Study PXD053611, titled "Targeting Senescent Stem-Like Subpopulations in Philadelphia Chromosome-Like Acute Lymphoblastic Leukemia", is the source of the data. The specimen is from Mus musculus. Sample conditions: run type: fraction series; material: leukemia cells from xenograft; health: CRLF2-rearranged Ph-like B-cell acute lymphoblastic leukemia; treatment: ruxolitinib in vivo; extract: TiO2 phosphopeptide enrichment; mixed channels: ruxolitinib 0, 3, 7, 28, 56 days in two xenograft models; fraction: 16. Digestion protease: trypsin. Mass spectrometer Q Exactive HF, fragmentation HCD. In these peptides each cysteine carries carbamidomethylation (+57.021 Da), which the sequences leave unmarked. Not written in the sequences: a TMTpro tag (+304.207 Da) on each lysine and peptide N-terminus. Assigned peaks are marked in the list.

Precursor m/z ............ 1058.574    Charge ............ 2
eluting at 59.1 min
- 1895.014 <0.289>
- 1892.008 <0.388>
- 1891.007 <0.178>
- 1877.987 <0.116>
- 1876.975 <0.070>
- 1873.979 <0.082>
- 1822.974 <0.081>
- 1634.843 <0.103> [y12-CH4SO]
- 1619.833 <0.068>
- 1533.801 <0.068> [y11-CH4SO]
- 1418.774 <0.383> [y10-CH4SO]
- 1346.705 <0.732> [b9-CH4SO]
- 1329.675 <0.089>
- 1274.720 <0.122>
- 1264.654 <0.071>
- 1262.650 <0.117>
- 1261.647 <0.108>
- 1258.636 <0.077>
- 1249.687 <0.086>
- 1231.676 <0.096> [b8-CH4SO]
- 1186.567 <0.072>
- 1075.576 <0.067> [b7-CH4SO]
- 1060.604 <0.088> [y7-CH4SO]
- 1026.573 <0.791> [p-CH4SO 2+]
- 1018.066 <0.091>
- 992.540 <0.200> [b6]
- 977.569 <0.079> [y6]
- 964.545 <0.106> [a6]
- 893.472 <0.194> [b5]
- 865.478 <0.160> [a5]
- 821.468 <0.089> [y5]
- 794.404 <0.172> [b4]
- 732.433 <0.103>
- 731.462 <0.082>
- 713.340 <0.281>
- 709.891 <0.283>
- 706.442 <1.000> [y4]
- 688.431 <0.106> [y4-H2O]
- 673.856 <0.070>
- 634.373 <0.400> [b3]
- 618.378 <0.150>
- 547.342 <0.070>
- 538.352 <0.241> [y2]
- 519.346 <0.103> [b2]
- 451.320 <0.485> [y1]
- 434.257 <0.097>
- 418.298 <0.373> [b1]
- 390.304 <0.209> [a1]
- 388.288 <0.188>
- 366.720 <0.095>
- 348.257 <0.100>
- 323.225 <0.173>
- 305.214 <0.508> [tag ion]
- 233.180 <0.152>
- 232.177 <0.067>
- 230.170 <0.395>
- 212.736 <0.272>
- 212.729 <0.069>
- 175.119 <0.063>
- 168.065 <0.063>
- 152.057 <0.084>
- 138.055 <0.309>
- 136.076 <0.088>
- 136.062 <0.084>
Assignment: LTDCVVM[+15.9949]RDPASK
Est. probability: 99%
Molecular formula: C77[13C]14H156N20[15N]4O28S2; Matched intensity: 55%; Backbone bonds with an ion: 11 of 12; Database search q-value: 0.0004; Source protein: Heterogeneous nuclear ribonucleoproteins A2/B1 (Hnrnpa2b1, O88569); Taxon: Mus musculus; Neutral mass: 2115.133 Da; Stretches of unproven order: P10-A11